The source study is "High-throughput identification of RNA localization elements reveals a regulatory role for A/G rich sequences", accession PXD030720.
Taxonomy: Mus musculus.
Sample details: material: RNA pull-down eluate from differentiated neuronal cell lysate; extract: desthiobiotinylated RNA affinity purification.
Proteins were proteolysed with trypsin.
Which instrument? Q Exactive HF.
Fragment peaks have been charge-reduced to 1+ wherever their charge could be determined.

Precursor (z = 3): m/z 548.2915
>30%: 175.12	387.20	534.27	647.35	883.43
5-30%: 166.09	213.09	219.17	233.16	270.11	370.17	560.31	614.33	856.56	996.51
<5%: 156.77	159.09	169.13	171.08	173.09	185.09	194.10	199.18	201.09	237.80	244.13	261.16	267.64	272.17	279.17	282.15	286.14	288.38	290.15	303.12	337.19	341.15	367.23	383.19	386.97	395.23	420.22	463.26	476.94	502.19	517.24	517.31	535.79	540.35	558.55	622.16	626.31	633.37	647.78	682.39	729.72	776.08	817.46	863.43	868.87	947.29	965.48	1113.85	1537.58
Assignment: DKWLAPDGLIFPDR (prob. 99%)
Mass error: +0.7 ppm; Matched intensity: 74%; Bonds covered: 9 of 13; Protein's organism: Mus musculus; Precursor neutral mass: 1641.853 Da
Ions assigned: 159.09 = immonium W, 175.12 = y1, 185.09 = int PD-CO, 194.10 = y3²⁺, 213.09 = int PD, 233.16 = int IF-CO, 244.13 = b2, 261.16 = int IF, 267.64 = y4²⁺, 270.11 = int PDG, 286.14 = int DGL, 290.15 = y2, 341.15 = int APDG, 370.17 = y3-NH3, 383.19 = int PDGL, 387.20 = y3, 517.24 = y4-NH3, 534.27 = y4, 614.33 = b5, 647.35 = y5, 817.46 = y7, 883.43 = b8, 996.51 = b9